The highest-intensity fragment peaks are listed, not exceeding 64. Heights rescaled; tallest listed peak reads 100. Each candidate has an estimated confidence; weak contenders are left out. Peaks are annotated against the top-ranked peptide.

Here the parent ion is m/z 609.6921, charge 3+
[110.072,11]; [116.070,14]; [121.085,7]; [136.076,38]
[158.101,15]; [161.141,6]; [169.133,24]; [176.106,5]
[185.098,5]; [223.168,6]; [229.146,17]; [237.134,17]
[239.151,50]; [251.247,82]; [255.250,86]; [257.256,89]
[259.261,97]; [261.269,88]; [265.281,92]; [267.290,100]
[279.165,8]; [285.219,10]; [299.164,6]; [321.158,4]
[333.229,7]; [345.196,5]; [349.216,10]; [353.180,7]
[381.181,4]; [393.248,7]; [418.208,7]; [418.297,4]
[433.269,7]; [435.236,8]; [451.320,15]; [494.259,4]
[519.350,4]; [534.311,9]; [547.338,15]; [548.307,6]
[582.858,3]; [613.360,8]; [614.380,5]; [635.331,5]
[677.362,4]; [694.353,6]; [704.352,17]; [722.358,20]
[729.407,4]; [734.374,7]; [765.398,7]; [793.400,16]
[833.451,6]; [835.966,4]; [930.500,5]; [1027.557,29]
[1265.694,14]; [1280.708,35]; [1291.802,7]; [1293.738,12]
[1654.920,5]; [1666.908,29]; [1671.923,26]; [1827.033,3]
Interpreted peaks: 435.236 y3 +PYR, 534.311 y4 +V, 734.374 y6 +AE, 833.451 y7 +V, 930.500 y8 +P, 1027.557 y9 +P, 1280.708 y11 +PR, 418.297 b1 +[TMTpro]-L, 547.338 b2 +E, 582.858 b8 2+, 1293.738 b9 +E, 321.158 y2-NH3, 418.208 y3-NH3, 519.350 a2, 1827.033 parent, 136.076 Y immonium
Proposed sequence: [TMTpro]-LEPRPPVAEVPYR
Match probability: 0.90
Competing matches: -
Formula: C78[13C]7H136N20[15N]2O22
Calculated mass: 1826.0375 Da
Error: +9.3 ppm
Bond coverage: 9 of 12
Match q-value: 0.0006
Order taken from the database: P3-R4, P11-R13
Probably co-isolated: [TMTpro]-QDSSAVGFDYK[TMTpro] [z=3] - 451.320 y1, 614.380 y2, 635.331 b3, 722.358 b4, 729.407 y3, 793.400 b5

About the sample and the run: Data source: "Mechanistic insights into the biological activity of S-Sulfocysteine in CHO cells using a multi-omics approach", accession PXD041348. The origin of the sample is Cricetulus griseus. Conditions of this sample: run type: fraction series; strain: CHO-K1 GS; material: cells; extract: tryptic peptides, high pH reversed-phase fraction; fraction: fraction 2. Protein cleavage by trypsin. The experiment used timsTOF Pro as its mass spectrometer.